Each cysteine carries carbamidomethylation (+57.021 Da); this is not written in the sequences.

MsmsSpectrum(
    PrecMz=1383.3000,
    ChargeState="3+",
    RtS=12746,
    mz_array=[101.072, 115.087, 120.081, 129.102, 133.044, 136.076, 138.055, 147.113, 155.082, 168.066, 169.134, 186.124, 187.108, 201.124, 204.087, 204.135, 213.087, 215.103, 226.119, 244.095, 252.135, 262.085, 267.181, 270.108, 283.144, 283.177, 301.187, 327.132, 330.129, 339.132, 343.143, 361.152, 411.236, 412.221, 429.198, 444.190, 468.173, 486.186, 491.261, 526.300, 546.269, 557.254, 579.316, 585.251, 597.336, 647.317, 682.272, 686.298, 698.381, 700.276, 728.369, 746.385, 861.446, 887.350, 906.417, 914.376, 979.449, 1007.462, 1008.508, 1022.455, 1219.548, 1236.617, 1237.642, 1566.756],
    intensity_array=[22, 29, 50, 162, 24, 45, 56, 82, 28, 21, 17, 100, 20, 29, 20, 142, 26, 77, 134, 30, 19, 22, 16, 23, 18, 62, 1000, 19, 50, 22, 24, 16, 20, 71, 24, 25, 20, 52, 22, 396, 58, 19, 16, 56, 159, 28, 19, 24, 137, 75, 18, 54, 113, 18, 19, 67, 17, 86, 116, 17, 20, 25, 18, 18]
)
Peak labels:
m/z 147.11: y1
m/z 204.14: y2
m/z 301.19: y3
m/z 526.30: y5
m/z 597.34: y6
m/z 698.38: y7
m/z 861.45: y8
m/z 1008.51: y9
m/z 1236.62: y11
m/z 186.12: b2
m/z 546.27: b5
m/z 647.32: b6
m/z 746.39: b7
m/z 906.42: b8
m/z 1007.46: b9
m/z 1219.55: b11
m/z 129.10: y1-H2O
m/z 187.11: y2-NH3
m/z 283.18: y3-H2O
m/z 411.24: y4-H2O
m/z 412.22: y4-NH3
m/z 267.18: b3-H2O
m/z 728.37: b7-H2O
m/z 155.08: int. PG
m/z 201.12: int. VT
m/z 213.09: int. PD
m/z 215.10: int. VD
m/z 226.12: int. PQ
m/z 244.10: int. EN
m/z 262.09: int. TC
m/z 270.11: int. PDG
m/z 330.13: int. DVD
m/z 343.14: int. VTC-H2O
m/z 361.15: int. VTC
m/z 429.20: int. VDVD
m/z 486.19: int. PDGSE
m/z 585.25: int. PDGSEV
m/z 101.07: imm Q
m/z 120.08: imm F
m/z 133.04: imm C(cam)
m/z 136.08: imm Y
Shortlist:
1. GKVTCTVCTPDGSEVDVDVVENEDGTFDIFYTAPQPGK selected as M+1 [90%]
Monoisotopic mass: 4145.8722 Da; Bond coverage: 16 of 37; Protein: Filamin-A (FLNA, P21333); Location: 1682-1719; Protein's organism: Homo sapiens; Stretches of unproven order: G1-K2, V3-C5, P10-D11, G12-F27, D28-I29, P34-Q35

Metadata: The analysed material came from Homo sapiens. Sample details: material: peripheral blood mononuclear cells; treatment: inflammatory stimulation; extract: nuclear proteins; method: Q Exactive LC-MS/MS. Protein cleavage by trypsin. Fragmentation type: HCD.